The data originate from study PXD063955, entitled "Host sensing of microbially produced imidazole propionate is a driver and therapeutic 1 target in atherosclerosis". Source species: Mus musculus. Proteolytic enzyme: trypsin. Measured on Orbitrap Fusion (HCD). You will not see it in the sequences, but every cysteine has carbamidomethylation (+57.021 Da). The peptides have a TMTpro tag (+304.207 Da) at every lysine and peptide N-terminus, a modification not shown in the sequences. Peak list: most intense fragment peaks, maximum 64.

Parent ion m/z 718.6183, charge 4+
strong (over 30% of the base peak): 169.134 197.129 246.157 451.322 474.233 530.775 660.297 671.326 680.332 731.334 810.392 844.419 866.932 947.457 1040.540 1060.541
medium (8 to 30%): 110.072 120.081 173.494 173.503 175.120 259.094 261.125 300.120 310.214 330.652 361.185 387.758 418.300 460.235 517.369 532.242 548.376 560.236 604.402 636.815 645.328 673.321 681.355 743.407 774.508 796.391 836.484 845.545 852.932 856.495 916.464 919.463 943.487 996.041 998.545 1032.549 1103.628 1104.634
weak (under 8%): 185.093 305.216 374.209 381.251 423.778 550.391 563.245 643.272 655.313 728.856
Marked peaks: y(1) +R at 175.120 | y(2) +A at 246.157 | y(3) +D at 361.185 | y(5) +SD at 563.245 | y(6) +P at 660.297 | y(6)++ at 330.652 | y(7) +A at 731.334 | y(8) +I at 844.419 | y(9) +V at 943.487 | y(10) +P at 1040.540 | b(3) +FND at 681.355 | b(4) +E at 810.392 | b(5) +H at 947.457 | b(5)++ at 474.233 | b(6) +I at 1060.541 | b(6)++ at 530.775 | b(8)++ +PD at 636.815 | b(9)++ +S at 680.332 | b(10)++ +P at 728.856 | b(12)++ +YL at 866.932 | b(13)++ +V at 916.464 | y(6)-NH3 at 643.272 | b(9)-H2O++ at 671.326 | a(5) at 919.463 | a(6) at 1032.549 | internal VP-CO at 169.134 | internal SP at 185.093 | internal VP at 197.129 | internal PY at 261.125 | internal PDS at 300.120 | internal LVP at 310.214 | internal PYL at 374.209 | internal PVIA at 381.251 | internal PDSPY at 560.236 | internal PDSPYL at 673.321 | Imm-H at 110.072 | Imm-F at 120.081 | intact tag at 305.216
Call: FNDEHIPDSPYLVPVIAPSDDAR
How sure: confident
Other contenders: none in contention
Formula: C123[13C]7H196N30[15N]2O41
Matched intensity: 75%
Backbone bonds with an ion: 17 of 22
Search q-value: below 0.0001
Measured neutral mass: 2870.444 Da
Stretches of unproven order: F1-D3, P7-D8, Y11-L12, S19-D20